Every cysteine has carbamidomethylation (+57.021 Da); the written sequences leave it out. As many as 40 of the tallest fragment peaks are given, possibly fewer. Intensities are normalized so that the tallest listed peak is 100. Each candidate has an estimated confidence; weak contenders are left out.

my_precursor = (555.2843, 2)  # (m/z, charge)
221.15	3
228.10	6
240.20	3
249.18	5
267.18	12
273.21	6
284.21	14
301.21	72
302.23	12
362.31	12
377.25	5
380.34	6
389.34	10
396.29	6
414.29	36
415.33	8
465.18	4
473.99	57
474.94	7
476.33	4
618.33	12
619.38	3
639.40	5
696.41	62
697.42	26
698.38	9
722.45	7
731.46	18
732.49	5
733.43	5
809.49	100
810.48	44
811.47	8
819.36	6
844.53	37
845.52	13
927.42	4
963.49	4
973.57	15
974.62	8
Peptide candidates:
1. YHLGYVTEK | 99%
PTMs: none
Formula: C52H76N12O15
Precursor error: -1.1 ppm
Bonds covered: 7 of 8
Protein match: oxoglutarate dehydrogenase (succinyl-transferring) (B9G79_05650, A0A1Z3N6K0)
Protein positions: 261-269
Organism: Bdellovibrio bacteriovorus
Precursor neutral mass: 1108.554 Da
Order not shown by the fragments: T7-E8
Peak labels:
y3 377.25
y4 476.33
y5 639.40
y6 696.41
y7 809.49
y8^2+ 473.99
b2 301.21
b3 414.29
b8 963.49
b2-NH3 284.21
b3-H2O 396.29
a2 273.21
b3 M+1 415.33
y6 M+1 697.42
y7 M+1 810.48

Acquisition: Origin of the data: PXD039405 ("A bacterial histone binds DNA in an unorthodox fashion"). Conditions of this sample: organism: Bdellovibrio bacteriovorus; material: cells; extract: sucrose gradient top fraction (soluble cytosolic proteins); method: LTQ Orbitrap Velos, CID, 120 min stepped gradient. Peptides were produced with trypsin as the protease. Acquired with CID fragmentation. Expect fragment mass errors of up to 0.5 m/z.